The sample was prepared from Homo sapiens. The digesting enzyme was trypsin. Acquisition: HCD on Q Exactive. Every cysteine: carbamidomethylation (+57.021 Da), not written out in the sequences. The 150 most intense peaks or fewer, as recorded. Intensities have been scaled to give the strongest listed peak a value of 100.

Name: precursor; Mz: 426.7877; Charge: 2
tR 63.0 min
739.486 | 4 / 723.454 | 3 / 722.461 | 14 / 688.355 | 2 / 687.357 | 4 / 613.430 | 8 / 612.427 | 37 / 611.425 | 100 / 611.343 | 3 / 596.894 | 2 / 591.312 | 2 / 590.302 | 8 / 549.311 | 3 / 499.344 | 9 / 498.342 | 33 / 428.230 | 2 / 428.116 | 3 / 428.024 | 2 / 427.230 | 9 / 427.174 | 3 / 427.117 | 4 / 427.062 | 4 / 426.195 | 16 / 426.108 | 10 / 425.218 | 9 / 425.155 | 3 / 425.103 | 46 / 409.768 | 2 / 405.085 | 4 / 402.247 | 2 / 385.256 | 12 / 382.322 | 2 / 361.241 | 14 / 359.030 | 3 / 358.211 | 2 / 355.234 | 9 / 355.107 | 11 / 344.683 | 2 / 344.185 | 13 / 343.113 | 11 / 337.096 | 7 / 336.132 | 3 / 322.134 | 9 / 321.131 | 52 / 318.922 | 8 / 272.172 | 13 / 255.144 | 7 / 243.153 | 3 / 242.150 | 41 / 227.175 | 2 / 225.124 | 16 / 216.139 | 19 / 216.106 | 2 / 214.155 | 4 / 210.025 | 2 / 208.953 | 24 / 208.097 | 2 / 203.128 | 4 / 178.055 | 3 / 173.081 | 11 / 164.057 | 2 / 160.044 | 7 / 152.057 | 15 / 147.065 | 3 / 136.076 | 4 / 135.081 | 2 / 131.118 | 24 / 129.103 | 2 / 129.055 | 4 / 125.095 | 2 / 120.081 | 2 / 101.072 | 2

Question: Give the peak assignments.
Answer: imm(Q) 101.072 | a2 214.155 | b2-NH3 225.124 | LL internal 227.175 | b2 242.150 | b2 isotope 243.153 | y2-NH3 255.144 | y2 272.172 | b3 355.234 | y3 385.256 | y4 498.342 | y4 isotope 499.344 | y5 611.425 | y5 isotope 612.427 | y5 2nd isotope 613.430 | y6-NH3 722.461 | y6 739.486

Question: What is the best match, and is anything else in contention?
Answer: LQLLLPR
Certainty: 99%

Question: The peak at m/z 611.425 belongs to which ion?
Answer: Assignment for m/z 611.425: y5, i.e. the last 5 residues (LLLPR), charge 1+.